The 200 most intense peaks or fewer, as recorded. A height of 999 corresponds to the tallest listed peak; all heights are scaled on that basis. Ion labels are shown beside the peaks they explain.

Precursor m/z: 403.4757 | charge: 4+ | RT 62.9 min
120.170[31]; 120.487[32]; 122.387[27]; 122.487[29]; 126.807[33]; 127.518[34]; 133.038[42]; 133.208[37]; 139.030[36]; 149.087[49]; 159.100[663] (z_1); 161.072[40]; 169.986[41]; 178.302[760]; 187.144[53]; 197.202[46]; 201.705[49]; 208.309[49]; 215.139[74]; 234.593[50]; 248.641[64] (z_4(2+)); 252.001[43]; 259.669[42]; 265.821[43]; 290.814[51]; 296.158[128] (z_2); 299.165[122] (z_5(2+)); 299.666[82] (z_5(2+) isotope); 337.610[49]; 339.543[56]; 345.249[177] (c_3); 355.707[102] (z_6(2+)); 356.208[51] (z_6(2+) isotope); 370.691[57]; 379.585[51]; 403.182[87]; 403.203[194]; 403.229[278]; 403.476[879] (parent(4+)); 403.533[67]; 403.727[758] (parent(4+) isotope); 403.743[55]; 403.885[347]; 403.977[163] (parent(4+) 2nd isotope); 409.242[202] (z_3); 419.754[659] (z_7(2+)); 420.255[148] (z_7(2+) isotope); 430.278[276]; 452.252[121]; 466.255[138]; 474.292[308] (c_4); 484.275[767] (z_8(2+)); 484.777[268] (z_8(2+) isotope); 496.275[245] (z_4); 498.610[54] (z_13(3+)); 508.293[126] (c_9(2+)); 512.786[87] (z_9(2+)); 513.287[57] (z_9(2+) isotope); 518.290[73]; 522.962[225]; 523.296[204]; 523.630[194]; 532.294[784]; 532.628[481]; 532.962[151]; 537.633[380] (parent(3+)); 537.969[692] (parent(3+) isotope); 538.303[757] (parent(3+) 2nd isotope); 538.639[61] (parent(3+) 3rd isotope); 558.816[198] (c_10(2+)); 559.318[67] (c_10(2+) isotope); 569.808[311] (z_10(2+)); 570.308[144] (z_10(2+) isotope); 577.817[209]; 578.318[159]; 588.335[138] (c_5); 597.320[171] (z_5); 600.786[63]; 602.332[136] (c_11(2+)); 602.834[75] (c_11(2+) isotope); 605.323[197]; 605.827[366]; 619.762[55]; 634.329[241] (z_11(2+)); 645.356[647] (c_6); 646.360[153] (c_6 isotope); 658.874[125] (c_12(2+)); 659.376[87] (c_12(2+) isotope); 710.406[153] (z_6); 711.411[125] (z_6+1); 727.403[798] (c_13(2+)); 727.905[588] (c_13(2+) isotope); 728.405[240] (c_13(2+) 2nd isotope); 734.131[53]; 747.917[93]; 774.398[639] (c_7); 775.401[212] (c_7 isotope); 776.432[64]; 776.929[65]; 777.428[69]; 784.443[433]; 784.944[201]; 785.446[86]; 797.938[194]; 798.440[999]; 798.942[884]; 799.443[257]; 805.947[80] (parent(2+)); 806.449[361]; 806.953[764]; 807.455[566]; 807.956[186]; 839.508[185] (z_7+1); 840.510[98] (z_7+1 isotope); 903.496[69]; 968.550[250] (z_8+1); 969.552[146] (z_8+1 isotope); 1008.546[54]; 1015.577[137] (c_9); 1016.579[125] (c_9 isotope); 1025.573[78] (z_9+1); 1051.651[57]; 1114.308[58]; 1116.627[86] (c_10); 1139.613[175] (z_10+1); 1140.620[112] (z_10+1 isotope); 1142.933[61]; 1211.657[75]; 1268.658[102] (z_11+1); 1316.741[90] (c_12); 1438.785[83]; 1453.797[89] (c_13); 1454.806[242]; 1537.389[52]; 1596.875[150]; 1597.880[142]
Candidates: {"TLIENGEKITSLHR": "99%"}
Modified residues: none
Chemical formula: C69H119N21O23
Explained intensity: 54%
Source protein: Nuclear pore glycoprotein p62 (NUP62, P37198)
Protein positions: 364-377
Taxon: Homo sapiens
Observed mass: 1609.874 Da
Order not shown by the fragments: none

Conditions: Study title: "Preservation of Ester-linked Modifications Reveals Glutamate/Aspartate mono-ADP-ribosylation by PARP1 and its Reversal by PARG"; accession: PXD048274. The sample was taken from Homo sapiens. Protein digestion was performed with trypsin. The mass spectrometer used was Orbitrap Fusion Lumos, with ETD as the fragmentation method.